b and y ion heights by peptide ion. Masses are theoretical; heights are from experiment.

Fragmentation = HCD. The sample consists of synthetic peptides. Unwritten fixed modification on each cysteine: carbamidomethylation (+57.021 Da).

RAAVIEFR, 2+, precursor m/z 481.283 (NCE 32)
175.12=39 "y1"
299.18=2 "b3"
322.19=100 "y2"
398.25=15 "b4"
511.34=21 "b5"
564.31=6 "y4"
640.38=90 "b6"
663.38=6 "y5"
734.42=17 "y6"
787.45=10 "b7"
805.46=31 "y7"

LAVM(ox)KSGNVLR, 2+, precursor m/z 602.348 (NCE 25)
175.12=26 "y1"
185.13=22 "b2"
284.20=11 "b3"
288.20=3 "y2"
409.22=14 "b8 2+"
431.23=13 "b4"
460.75=36 "y8 2+"
510.29=72 "y9 2+"
545.81=29 "y10 2+"
558.34=100 "y5"
645.37=52 "y6"
646.36=13 "b6"
773.46=27 "y7"
817.42=49 "b8"
920.50=21 "y8"
1019.57=4 "y9"

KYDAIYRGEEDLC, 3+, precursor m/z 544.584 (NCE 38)
179.05=100 "y1"
292.13=4 "y2"
292.17=3 "b2"
407.19=4 "b3"
478.23=3 "b4"
548.77=2 "b9 2+"
591.31=2 "b5"
613.30=2 "b10 2+"
670.81=11 "b11 2+"
1340.61=6 "b11"

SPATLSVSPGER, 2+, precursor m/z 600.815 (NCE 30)
175.12=12 "y1"
185.09=28 "b2"
256.13=27 "b3"
357.18=26 "b4"
458.24=19 "y4"
470.26=11 "b5"
545.27=44 "y5"
557.29=16 "b6"
644.34=30 "y6"
731.37=100 "y7"
743.39=2 "b8"
844.45=55 "y8"
945.50=42 "y9"
1016.54=25 "y10"

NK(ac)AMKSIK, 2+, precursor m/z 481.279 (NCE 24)
147.11=25 "y1"
285.16=76 "b2"
347.23=15 "y3"
356.19=19 "b3"
424.26=33 "y7 2+"
475.32=6 "y4"
487.23=7 "b4"
606.36=20 "y5"
677.40=100 "y6"
815.44=18 "b7"